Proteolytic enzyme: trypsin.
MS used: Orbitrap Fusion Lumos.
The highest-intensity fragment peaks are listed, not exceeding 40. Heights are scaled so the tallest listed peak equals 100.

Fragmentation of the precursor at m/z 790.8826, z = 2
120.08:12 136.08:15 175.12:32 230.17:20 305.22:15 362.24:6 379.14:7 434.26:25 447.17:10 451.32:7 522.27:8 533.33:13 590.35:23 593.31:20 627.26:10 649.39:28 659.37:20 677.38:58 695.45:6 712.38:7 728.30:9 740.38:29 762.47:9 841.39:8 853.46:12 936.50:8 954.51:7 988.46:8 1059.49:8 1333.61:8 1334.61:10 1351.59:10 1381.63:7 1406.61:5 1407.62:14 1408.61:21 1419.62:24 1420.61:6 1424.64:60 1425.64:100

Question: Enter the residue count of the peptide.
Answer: 10 amino acid residues.

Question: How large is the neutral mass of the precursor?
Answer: Neutral mass = 2 × (m/z − 1.00728) = 1579.751 Da.

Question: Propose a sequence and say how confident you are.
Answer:
#1 [TMTpro]-GC[Carbamidomethyl]AFLTYC[Carbamidomethyl]ER (confidence 99%)

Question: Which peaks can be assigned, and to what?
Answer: 175.12 is y1; 627.26 is y4; 728.30 is y5; 841.39 is y6; 988.46 is y7; 1059.49 is y8; 522.27 is b2; 593.31 is b3; 740.38 is b4; 853.46 is b5; 954.51 is b6; 447.17 is y3-NH3; 936.50 is b6-H2O; 712.38 is a4; 379.14 is int(C[Carbamidomethyl]AF); 120.08 is imm(F); 136.08 is imm(Y); 305.22 is tag ion